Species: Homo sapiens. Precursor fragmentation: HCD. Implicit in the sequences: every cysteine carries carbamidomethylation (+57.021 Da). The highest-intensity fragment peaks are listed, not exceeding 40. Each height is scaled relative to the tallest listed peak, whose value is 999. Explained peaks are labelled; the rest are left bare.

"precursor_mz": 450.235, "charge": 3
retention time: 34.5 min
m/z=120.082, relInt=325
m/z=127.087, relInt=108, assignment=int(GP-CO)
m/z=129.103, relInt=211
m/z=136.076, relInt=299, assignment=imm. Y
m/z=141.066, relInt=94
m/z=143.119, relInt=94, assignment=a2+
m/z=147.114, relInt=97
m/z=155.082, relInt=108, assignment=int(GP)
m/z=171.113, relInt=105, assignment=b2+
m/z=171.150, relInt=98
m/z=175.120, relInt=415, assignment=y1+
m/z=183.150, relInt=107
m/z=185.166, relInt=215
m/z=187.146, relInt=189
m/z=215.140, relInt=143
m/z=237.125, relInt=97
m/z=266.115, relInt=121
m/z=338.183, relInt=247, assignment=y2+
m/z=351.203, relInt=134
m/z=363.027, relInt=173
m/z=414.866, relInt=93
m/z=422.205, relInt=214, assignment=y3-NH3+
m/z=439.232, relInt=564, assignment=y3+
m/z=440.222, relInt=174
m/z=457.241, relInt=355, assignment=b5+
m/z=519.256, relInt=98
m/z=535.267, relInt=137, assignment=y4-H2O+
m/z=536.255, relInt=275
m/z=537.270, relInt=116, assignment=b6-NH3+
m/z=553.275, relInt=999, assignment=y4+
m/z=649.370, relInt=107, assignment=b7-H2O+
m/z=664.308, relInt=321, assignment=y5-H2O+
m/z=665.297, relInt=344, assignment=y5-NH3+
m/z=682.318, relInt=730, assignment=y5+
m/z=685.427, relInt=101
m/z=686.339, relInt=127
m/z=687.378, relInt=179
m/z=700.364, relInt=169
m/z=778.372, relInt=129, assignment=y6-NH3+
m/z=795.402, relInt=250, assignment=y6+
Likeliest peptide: IGTQGPLENTYR
Match confidence: 99%
PTMs: none | Chemical formula: C58H93N17O20 | Calculated mass: 1347.6783 Da | Backbone bonds with an ion: 8 of 11 | Protein: Tyrosine-protein phosphatase non-receptor type 9 (PTPN9, P43378) | Residues: 373-384 | Taxon: Homo sapiens